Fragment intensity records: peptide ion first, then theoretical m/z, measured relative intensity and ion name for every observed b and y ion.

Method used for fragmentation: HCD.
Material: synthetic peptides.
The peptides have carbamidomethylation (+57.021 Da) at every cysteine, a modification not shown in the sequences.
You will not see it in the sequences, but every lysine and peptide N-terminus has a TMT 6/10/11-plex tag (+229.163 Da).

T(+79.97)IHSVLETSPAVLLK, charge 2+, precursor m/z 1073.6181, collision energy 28
376.276 / 999 [y1]; 411.184 / 639 [b1]; 489.360 / 450 [y2]; 524.268 / 260 [b2]; 602.444 / 410 [y3]; 661.327 / 440 [b3]; 811.988 / 200 [y13^2]; 847.428 / 230 [b5]
869.602 / 909 [y6]; 956.634 / 480 [y7]; 960.512 / 290 [b6]; 1057.682 / 639 [y8]; 1089.554 / 480 [b7]; 1186.724 / 420 [y9]; 1299.808 / 639 [y10]; 1398.877 / 120 [y11]
1485.909 / 440 [y12]; 1622.968 / 529 [y13]; 1736.052 / 340 [y14]

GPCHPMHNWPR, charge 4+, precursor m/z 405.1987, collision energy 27
175.119 / 210 [y1]; 229.629 / 50 [y3^2]; 272.172 / 999 [y2]; 286.651 / 70 [y4^2]; 287.192 / 230 [b1]; 313.154 / 40 [y7^3]; 341.171 / 360 [b4^2]; 349.500 / 110 [b7^3]
355.180 / 350 [y5^2]; 358.840 / 30 [y8^3]; 384.244 / 40 [b2]; 387.515 / 260 [b8^3]; 389.697 / 90 [b5^2]; 420.700 / 120 [y6^2]; 444.534 / 40 [y10^3]; 449.541 / 70 [b9^3]
455.217 / 320 [b6^2]; 458.251 / 370 [y3]; 469.227 / 799 [y7^2]; 523.747 / 350 [b7^2]; 537.756 / 80 [y8^2]; 544.275 / 849 [b3]; 572.294 / 390 [y4]; 580.768 / 410 [b8^2]
681.334 / 230 [b4]; 709.353 / 200 [y5]; 840.393 / 50 [y6]; 909.427 / 80 [b6]; 937.446 / 50 [y7]

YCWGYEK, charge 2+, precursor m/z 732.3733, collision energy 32
376.276 / 969 [y1]; 393.234 / 799 [b1]; 505.318 / 400 [y2]; 553.264 / 729 [b2]; 668.382 / 360 [y3]; 725.403 / 999 [y4]; 739.344 / 290 [b3]; 796.365 / 310 [b4]
911.482 / 549 [y5]; 959.428 / 330 [b5]; 1071.513 / 929 [y6]; 1088.471 / 430 [b6]

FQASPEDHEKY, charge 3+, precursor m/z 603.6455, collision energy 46
182.081 / 20 [y1]; 377.239 / 470 [b1]; 403.224 / 40 [y4^2]; 460.737 / 10 [y5^2]; 505.297 / 999 [b2]; 539.339 / 440 [y2]; 571.277 / 20 [b8^2]; 573.785 / 10 [y7^2]
576.334 / 599 [b3]; 663.366 / 490 [b4]; 668.382 / 320 [y3]; 805.441 / 100 [y4]; 889.462 / 50 [b6]; 920.468 / 30 [y5]; 1004.489 / 180 [b7]; 1049.510 / 10 [y6]
1146.563 / 20 [y7]

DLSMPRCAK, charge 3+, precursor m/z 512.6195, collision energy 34
345.197 / 333 [b1]; 376.276 / 333 [y1]; 430.752 / 166 [y5^2]; 447.313 / 333 [y2]; 465.257 / 500 [b6^2]; 539.789 / 166 [y7^2]; 545.313 / 666 [b3]; 596.331 / 999 [y8^2]
607.344 / 666 [y3]; 676.354 / 666 [b4]

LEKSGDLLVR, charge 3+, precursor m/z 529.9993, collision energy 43
175.119 / 410 [y1]; 274.187 / 30 [y2]; 343.254 / 70 [b1]; 387.271 / 20 [y3]; 415.281 / 20 [b3^2]; 458.797 / 10 [b4^2]; 472.297 / 70 [b2]; 487.308 / 30 [b5^2]
500.355 / 320 [y4]; 544.821 / 999 [b6^2]; 558.851 / 40 [y8^2]; 601.363 / 220 [b7^2]; 615.382 / 20 [y5]; 623.372 / 40 [y9^2]; 657.905 / 80 [b8^2]; 672.404 / 30 [y6]
707.440 / 40 [b9^2]; 759.436 / 40 [y7]; 1088.635 / 20 [b6]; 1201.719 / 10 [b7]

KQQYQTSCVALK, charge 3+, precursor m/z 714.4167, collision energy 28
294.218 / 60 [b1^2]; 358.247 / 110 [b2^2]; 376.276 / 639 [y1]; 410.252 / 40 [y5^2]; 422.276 / 350 [b3^2]; 489.360 / 500 [y2]; 503.808 / 410 [b4^2]; 560.397 / 909 [y3]
567.837 / 999 [b5^2]; 587.428 / 70 [b1]; 618.361 / 669 [b6^2]; 659.465 / 330 [y4]; 661.877 / 470 [b7^2]; 741.892 / 609 [b8^2]; 777.911 / 80 [y11^2]; 791.427 / 410 [b9^2]
819.496 / 190 [y5]; 826.945 / 380 [b10^2]; 843.545 / 30 [b3]; 883.487 / 110 [b11^2]; 906.528 / 210 [y6]; 1006.609 / 50 [b4]; 1007.576 / 200 [y7]; 1134.667 / 40 [b5]
1135.634 / 50 [y8]; 1235.715 / 10 [b6]; 1298.698 / 20 [y9]

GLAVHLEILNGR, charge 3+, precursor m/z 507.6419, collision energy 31
175.119 / 50 [y1]; 232.140 / 320 [y2]; 354.224 / 609 [b5^2]; 400.276 / 30 [b2]; 410.766 / 140 [b6^2]; 459.267 / 20 [y4]; 471.313 / 280 [b3]; 475.287 / 440 [b7^2]
476.272 / 10 [y8^2]; 531.829 / 110 [b8^2]; 570.381 / 999 [b4]; 572.352 / 40 [y5]; 588.371 / 30 [b9^2]; 701.394 / 90 [y6]; 707.440 / 120 [b5]; 814.478 / 80 [y7]

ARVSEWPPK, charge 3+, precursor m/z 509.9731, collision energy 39
229.158 / 90 [b2^2]; 237.168 / 130 [y2^2]; 285.694 / 400 [y3^2]; 301.207 / 20 [b1]; 322.208 / 60 [b4^2]; 376.276 / 480 [y1]; 386.729 / 649 [b5^2]; 473.328 / 999 [y2]
479.769 / 250 [b6^2]; 528.295 / 220 [b7^2]; 570.381 / 420 [y3]; 576.822 / 10 [b8^2]; 643.409 / 20 [b4]; 772.451 / 190 [b5]; 958.531 / 100 [b6]

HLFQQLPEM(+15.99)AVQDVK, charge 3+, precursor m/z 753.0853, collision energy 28
314.194 / 20 [b3^2]; 359.718 / 30 [y4^2]; 367.229 / 100 [b1]; 376.276 / 460 [y1]; 378.224 / 250 [b4^2]; 409.253 / 10 [y5^2]; 442.253 / 999 [b5^2]; 475.344 / 470 [y2]
480.313 / 140 [b2]; 498.795 / 350 [b6^2]; 518.289 / 30 [y7^2]; 547.321 / 20 [b7^2]; 590.371 / 460 [y3]; 611.843 / 150 [b8^2]; 627.382 / 180 [b3]; 631.337 / 350 [y9^2]
685.360 / 210 [b9^2]; 687.879 / 50 [y10^2]; 718.430 / 799 [y4]; 720.879 / 230 [b10^2]; 755.440 / 220 [b4]; 770.413 / 40 [b11^2]; 817.498 / 220 [y5]; 834.443 / 10 [b12^2]
883.499 / 340 [b5]; 888.535 / 140 [y6]; 891.956 / 30 [b13^2]; 996.583 / 649 [b6]; 1035.571 / 30 [y7]; 1164.613 / 10 [y8]; 1222.678 / 30 [b8]; 1261.666 / 130 [y9]